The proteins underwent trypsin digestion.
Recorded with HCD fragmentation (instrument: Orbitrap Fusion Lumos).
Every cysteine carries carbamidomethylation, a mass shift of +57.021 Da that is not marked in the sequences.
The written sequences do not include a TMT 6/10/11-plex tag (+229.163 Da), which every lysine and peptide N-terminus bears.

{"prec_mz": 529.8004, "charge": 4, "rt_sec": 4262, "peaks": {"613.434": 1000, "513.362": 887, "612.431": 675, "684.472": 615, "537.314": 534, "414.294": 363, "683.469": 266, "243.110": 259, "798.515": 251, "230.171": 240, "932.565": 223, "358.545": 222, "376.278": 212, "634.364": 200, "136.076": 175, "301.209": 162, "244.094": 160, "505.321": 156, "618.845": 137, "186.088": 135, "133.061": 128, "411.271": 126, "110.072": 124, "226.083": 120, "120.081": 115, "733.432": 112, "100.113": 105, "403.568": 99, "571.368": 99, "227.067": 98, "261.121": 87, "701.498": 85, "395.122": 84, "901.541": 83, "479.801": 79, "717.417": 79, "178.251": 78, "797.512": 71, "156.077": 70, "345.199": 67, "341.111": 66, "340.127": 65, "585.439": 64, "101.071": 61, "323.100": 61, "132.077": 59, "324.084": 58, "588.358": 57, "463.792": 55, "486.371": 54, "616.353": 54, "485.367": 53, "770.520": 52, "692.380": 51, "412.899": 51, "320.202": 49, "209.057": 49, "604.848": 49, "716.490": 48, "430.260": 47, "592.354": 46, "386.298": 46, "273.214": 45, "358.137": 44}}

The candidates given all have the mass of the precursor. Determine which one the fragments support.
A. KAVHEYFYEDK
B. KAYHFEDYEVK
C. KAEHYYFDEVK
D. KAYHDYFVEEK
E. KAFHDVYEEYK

The peptide is KAYHDYFVEEK (D).

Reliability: 99%
Peak identities:
- imm(H), 110.072
- imm(F), 120.081
- imm(Y), 136.076
- tag ion, 230.171
- b4³⁺, 320.202
- b5³⁺, 358.545
- y1, 376.278
- b3²⁺, 411.271
- b6³⁺, 412.899
- b4²⁺, 479.801
- y2, 505.321
- b5²⁺, 537.314
- y3-H2O, 616.353
- b6²⁺, 618.845
- y3, 634.364
- b7²⁺, 692.380
- y4, 733.432